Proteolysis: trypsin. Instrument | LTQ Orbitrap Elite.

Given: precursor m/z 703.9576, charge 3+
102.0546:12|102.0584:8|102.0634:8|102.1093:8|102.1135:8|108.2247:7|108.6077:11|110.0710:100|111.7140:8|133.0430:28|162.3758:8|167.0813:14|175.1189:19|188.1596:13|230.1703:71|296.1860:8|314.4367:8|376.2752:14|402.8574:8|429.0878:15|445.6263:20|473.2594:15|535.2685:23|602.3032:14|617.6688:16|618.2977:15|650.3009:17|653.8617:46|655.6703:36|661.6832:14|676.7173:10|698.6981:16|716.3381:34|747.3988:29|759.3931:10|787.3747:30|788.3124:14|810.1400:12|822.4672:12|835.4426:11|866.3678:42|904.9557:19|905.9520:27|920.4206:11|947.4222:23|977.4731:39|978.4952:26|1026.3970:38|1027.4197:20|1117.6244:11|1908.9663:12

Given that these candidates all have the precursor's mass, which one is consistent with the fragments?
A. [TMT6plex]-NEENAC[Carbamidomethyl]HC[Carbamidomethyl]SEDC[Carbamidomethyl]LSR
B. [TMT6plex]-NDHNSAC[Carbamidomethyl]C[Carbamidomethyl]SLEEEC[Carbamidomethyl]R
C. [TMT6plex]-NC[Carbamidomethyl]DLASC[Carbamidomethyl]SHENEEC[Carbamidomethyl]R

Chosen: A ([TMT6plex]-NEENAC[Carbamidomethyl]HC[Carbamidomethyl]SEDC[Carbamidomethyl]LSR).

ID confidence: 0.99
Ion assignments: 110.0710 = H immonium | 230.1703 = intact tag | 866.3678 = y7 | 1026.3970 = y8 | 716.3381 = b4 | 787.3747 = b5 | 133.0430 = C(cam) immonium | 535.2685 = y4 | 947.4222 = b6 | 175.1189 = y1 | 650.3009 = y5 | 473.2594 = b2 | 602.3032 = b3 | 788.3124 = b11 2+ | 102.0546 = E immonium